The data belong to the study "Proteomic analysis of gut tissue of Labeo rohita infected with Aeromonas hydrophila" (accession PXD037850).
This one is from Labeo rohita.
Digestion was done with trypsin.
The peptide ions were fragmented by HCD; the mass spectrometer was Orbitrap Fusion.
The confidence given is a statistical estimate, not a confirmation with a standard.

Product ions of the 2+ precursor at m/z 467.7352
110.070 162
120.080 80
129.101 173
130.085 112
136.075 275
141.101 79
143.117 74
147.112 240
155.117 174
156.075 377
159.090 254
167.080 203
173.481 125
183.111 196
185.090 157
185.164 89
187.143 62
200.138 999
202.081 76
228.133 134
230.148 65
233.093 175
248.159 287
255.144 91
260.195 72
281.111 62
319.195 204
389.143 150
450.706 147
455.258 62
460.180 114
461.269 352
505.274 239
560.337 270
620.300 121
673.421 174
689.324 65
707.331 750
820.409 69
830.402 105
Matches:
  NLSDWATK, high, 99%
Modified residues: none | Calculated mass: 933.4556 Da | Mass error: +0.3 ppm | Explained intensity: 52% | Backbone bonds with an ion: 7 of 7 | Protein: ES1 mitochondrial-like protein (ROHU_006021, A0A498MZM5) | Observed mass: 933.456 Da
Interpreted peaks: 147.11 y1 +K | 248.16 y2 +T | 319.20 y3 +A | 505.27 y4 +W | 620.30 y5 +D | 707.33 y6 +S | 820.41 y7 +L | 228.13 b2 +NL | 129.10 y1-H2O | 130.09 y1-NH3 | 230.15 y2-H2O | 689.32 y6-H2O | 200.14 a2 | 389.14 int(SDW) | 460.18 int(SDWA) | 159.09 immonium W